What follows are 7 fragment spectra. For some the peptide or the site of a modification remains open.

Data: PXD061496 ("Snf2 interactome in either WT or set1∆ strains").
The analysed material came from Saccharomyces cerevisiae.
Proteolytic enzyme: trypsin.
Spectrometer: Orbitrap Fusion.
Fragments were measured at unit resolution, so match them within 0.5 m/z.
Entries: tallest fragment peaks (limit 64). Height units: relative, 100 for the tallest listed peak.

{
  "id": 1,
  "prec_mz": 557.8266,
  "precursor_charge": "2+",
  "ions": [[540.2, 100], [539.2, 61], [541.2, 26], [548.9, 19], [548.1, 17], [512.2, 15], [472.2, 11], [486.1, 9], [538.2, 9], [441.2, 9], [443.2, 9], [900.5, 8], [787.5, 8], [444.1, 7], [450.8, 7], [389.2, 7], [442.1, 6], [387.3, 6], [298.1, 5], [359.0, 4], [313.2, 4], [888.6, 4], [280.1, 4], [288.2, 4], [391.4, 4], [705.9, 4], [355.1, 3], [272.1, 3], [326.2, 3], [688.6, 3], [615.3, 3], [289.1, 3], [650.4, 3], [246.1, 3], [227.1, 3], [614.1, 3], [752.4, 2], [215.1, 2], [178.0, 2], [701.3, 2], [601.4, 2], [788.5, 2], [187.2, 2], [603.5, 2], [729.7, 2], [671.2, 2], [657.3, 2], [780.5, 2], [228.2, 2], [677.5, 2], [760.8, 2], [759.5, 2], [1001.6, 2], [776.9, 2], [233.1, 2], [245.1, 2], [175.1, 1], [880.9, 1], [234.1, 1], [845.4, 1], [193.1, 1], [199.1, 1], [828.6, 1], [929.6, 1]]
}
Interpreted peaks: 175.1 -> y1 +R, 288.2 -> y2 +L, 387.3 -> y3 +V, 787.5 -> y6 +DD(+57.02)I, 900.5 -> y7 +I, 450.8 -> y7^2, 215.1 -> b2 +LT, 443.2 -> b4 +ID, 615.3 -> b5 +D(+57.02), 187.2 -> a2, 548.9 -> p-H2O^2, 788.5 -> y6 iso1
Possible identities:
  LTIDD(+57.02)IVLR: less likely, 35%
  none of these: more likely than not, 65%
Precursor neutral mass: 1113.639 Da

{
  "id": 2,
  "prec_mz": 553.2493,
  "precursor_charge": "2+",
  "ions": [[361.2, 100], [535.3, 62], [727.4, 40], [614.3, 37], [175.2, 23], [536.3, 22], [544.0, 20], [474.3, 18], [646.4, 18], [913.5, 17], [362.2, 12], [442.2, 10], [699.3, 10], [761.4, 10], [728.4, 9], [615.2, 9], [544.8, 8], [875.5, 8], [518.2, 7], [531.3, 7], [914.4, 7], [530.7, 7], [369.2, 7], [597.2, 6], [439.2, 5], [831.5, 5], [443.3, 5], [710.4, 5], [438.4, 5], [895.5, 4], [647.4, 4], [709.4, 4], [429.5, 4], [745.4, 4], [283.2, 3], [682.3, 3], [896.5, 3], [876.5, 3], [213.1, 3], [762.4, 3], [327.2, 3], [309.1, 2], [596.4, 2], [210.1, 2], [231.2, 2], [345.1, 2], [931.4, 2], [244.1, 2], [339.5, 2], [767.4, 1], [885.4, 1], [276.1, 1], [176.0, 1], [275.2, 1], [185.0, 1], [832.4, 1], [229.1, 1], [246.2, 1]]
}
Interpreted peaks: 175.2 -> y1 +R, 361.2 -> y2 +W, 474.3 -> y3 +I, 646.4 -> y4 +D(+57.02), 761.4 -> y5 +D, 875.5 -> y6 +N, 438.4 -> y6^2, 231.2 -> b2 +ET, 745.4 -> b6, 213.1 -> b2-H2O, 327.2 -> b3-H2O, 442.2 -> b4-H2O, 614.3 -> b5-H2O, 727.4 -> b6-H2O, 913.5 -> b7-H2O, 362.2 -> y2 iso1, 647.4 -> y4 iso1, 762.4 -> y5 iso1, 876.5 -> y6 iso1
Possible identities:
  ETNDD(+57.02)IWR: more likely than not, 75%
  none of these: less likely, 25%
Precursor neutral mass: 1104.484 Da

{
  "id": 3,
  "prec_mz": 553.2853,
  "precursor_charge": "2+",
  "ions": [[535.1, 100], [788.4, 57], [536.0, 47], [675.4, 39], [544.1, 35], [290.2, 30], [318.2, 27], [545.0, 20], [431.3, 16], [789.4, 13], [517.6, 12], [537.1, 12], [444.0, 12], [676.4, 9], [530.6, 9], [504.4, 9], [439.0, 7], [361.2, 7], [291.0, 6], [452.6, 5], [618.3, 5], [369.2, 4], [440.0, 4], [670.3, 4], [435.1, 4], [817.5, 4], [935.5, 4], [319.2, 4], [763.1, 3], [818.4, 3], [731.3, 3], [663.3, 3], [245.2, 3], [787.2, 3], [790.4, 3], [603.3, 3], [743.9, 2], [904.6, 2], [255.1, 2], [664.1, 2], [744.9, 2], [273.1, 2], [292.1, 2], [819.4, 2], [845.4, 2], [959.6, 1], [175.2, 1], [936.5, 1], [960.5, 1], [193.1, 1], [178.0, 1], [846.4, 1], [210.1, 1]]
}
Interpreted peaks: 618.3 -> y5, 675.4 -> y6 +G, 788.4 -> y7 +I, 935.5 -> y8 +F, 318.2 -> b2 +(+57.02)-LF, 431.3 -> b3 +I, 603.3 -> b5 +GD, 731.3 -> b6 +Q, 845.4 -> b7 +N, 959.6 -> b8 +N, 290.2 -> a2, 817.5 -> a7, 544.1 -> p-H2O^2, 676.4 -> y6 iso1, 789.4 -> y7 iso1, 936.5 -> y8 iso1
Possible identities:
  (+57.02)-LFIGDQNNK: highly likely, 85%
  none of these: less likely, 15%
Mods: carbamidomethylation on the N-terminus | Explained intensity: 45% | Species: Saccharomyces cerevisiae | Precursor neutral mass: 1104.556 Da | Stretches of unproven order: none

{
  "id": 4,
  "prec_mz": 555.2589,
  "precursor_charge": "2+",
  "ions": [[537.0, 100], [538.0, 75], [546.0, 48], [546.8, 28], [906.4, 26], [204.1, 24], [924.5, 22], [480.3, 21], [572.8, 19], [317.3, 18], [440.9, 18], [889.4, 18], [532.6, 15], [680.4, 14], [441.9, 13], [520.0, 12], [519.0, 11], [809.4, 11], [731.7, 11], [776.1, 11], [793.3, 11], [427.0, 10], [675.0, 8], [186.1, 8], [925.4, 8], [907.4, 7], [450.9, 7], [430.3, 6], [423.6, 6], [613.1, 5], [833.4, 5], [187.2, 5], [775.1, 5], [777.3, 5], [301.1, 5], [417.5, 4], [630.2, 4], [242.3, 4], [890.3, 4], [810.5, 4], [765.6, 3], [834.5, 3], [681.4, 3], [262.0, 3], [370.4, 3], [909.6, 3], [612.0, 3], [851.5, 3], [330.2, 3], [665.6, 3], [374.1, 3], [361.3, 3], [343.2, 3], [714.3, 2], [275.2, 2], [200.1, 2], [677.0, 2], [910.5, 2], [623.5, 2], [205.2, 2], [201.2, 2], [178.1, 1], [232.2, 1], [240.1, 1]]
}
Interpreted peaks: nothing assigned
Possible identities: unassigned
Precursor neutral mass: 1108.503 Da

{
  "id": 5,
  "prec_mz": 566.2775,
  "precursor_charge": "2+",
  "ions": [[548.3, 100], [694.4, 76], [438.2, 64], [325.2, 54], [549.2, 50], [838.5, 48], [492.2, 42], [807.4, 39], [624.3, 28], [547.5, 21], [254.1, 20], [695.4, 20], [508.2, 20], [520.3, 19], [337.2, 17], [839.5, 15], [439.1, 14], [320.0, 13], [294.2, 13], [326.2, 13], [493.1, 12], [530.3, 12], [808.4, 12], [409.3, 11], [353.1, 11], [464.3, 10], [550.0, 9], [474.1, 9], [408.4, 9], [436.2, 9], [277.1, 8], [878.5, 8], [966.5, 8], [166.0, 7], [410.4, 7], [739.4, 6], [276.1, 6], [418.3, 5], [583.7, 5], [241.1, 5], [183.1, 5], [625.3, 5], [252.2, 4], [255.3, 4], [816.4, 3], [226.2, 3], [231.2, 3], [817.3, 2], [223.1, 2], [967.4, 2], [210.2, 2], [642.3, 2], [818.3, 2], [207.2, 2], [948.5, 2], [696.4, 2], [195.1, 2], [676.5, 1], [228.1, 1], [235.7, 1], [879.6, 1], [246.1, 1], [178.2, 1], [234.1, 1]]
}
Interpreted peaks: 294.2 -> y2 +QF, 508.2 -> y4 +DV, 694.4 -> y5 +W, 807.4 -> y6 +L, 878.5 -> y7 +A, 183.1 -> b2 +(+27.99)-GP, 254.1 -> b3 +A, 325.2 -> b4 +A, 438.2 -> b5 +L, 624.3 -> b6 +W, 739.4 -> b7 +D, 838.5 -> b8 +V, 966.5 -> b9 +Q, 276.1 -> y2-H2O, 277.1 -> y2-NH3, 948.5 -> b9-H2O, 226.2 -> a3, 439.1 -> b5 iso1, 625.3 -> b6 iso1, 695.4 -> y5 iso1, 808.4 -> y6 iso1, 839.5 -> b8 iso1, 879.6 -> y7 iso1, 967.4 -> b9 iso1
Possible identities:
  (+27.99)-GPAALWDVQF: highly likely, 90%
Mods: formylation on the N-terminus | Explained intensity: 52% | Species: Saccharomyces cerevisiae | Precursor neutral mass: 1130.540 Da | Stretches of unproven order: G1-P2

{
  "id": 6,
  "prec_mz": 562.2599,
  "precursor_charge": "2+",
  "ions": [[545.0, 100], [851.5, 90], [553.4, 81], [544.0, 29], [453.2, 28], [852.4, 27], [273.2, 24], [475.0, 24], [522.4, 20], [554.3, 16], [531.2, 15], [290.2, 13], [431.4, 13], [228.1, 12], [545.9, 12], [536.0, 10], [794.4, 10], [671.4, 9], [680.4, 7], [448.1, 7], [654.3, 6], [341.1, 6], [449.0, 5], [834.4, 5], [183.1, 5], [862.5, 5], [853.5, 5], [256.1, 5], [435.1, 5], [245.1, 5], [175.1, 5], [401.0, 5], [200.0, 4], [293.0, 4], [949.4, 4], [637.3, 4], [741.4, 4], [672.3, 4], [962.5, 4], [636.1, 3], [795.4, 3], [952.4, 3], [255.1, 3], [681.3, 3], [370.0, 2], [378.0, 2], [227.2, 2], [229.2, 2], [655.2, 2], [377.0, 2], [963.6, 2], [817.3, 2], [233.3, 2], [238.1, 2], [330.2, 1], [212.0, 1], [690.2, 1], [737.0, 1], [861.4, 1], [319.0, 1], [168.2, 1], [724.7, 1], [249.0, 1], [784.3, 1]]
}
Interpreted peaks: 175.1 -> y1 +R, 290.2 -> y2 +D, 453.2 -> y3 +Y, 680.4 -> y5 +NL, 794.4 -> y6 +N, 851.5 -> y7 +G, 952.4 -> y8 +T, 273.2 -> b2 +(+57.02)-NT, 671.4 -> b6, 949.4 -> b8 +YD, 255.1 -> b2-H2O, 256.1 -> b2-NH3, 654.3 -> b6-NH3, 245.1 -> a2, 553.4 -> p-H2O^2, 655.2 -> b6-NH3 iso1, 672.3 -> b6 iso1, 681.3 -> y5 iso1, 795.4 -> y6 iso1, 852.4 -> y7 iso1
Possible identities:
  (+57.02)-NTGNNLYDR: more likely than not, 80%
  none of these: less likely, 20%
Precursor neutral mass: 1122.505 Da

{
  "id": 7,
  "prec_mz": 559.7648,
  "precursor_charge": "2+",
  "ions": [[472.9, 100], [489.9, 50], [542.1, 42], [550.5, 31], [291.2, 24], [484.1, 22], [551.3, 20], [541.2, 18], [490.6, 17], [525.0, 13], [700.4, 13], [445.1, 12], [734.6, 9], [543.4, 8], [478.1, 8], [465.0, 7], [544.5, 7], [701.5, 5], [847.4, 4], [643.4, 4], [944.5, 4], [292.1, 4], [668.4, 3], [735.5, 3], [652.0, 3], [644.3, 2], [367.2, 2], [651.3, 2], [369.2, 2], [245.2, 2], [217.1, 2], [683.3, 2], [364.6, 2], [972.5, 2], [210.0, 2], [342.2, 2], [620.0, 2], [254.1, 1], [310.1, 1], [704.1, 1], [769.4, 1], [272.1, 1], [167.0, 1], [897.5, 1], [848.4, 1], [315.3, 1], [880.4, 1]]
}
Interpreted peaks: 643.4 -> y6, 700.4 -> y7 +G, 847.4 -> y8 +F, 472.9 -> y9^2 +P, 550.5 -> p-H2O^2, 701.5 -> y7 iso1, 848.4 -> y8 iso1
Possible identities:
  SSPFGGSSH(+57.02)AK: more likely than not, 70%
  none of these: less likely, 30%
Precursor neutral mass: 1117.515 Da